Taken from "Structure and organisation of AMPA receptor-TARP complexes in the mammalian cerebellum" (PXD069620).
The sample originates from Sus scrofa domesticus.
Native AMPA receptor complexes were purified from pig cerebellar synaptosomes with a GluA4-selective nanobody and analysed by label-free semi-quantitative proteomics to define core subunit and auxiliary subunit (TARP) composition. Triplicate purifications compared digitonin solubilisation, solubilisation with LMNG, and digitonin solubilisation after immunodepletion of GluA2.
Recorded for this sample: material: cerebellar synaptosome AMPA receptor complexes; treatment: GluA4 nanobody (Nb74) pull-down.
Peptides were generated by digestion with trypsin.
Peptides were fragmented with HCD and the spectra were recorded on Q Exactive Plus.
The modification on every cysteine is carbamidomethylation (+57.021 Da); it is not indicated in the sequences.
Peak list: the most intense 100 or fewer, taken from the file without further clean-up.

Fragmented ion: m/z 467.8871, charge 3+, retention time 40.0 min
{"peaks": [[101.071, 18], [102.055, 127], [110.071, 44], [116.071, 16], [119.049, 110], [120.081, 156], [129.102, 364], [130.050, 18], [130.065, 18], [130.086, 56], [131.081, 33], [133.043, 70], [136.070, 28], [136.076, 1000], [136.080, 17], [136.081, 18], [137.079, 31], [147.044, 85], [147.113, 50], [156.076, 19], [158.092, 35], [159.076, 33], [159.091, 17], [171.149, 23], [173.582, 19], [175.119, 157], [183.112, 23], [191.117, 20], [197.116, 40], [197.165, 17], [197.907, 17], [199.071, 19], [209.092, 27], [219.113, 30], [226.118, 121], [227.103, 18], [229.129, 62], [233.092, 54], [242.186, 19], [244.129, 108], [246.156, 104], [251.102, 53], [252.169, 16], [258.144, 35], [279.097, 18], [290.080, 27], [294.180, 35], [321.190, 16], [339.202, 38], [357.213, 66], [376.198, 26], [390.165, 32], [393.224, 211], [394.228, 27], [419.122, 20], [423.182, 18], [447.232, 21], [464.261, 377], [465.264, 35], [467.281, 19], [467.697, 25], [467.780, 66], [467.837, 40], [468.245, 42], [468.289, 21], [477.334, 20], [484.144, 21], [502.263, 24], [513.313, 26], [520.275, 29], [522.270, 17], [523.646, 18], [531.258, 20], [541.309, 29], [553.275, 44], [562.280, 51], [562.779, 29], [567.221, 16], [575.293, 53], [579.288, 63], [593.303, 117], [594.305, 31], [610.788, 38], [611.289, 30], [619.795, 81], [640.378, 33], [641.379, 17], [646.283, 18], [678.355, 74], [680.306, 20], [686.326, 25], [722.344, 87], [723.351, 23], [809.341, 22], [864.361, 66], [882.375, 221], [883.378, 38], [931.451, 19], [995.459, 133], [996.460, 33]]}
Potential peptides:
#1 YDKICEEAFAR 0.99
PTMs: only the fixed ones
Molecular formula: C61H92N16O20S
Precursor mass error: +0.0 ppm
Intensity explained: 66%
Bond coverage: 10 of 10
Precursor neutral mass: 1400.639 Da
Fragment ions: 102.055: immonium E; 120.081: immonium F; 133.043: immonium C(cam); 136.076: immonium Y; 137.079: immonium Y M+1; 158.092: y1-NH3; 175.119: y1; 191.117: internal-AF-CO; 197.116: y3 2+; 219.113: internal-AF; 229.129: y2-NH3; 242.186: internal-KI; 244.129: internal-DK; 246.156: y2; 251.102: a2; 279.097: b2; 290.080: internal-CE; 357.213: internal-DKI; 376.198: y3-NH3; 390.165: b3-NH3; 393.224: y3; 394.228: y3 M+1; 419.122: internal-CEE; 447.232: y4-NH3; 464.261: y4; 465.264: y4 M+1; 502.263: b4-H2O; 520.275: b4; 531.258: internal-KICE; 553.275: y9-H2O 2+; 562.280: y9 2+; 562.779: y9 2+ M+1; 575.293: y5-H2O; 593.303: y5; 594.305: y5 M+1; 610.788: y10-H2O 2+; 611.289: y10-H2O 2+ M+1; 619.795: y10 2+; 680.306: b5; 722.344: y6; 723.351: y6 M+1; 809.341: b6; 864.361: y7-H2O; 882.375: y7; 883.378: y7 M+1; 995.459: y8; 996.460: y8 M+1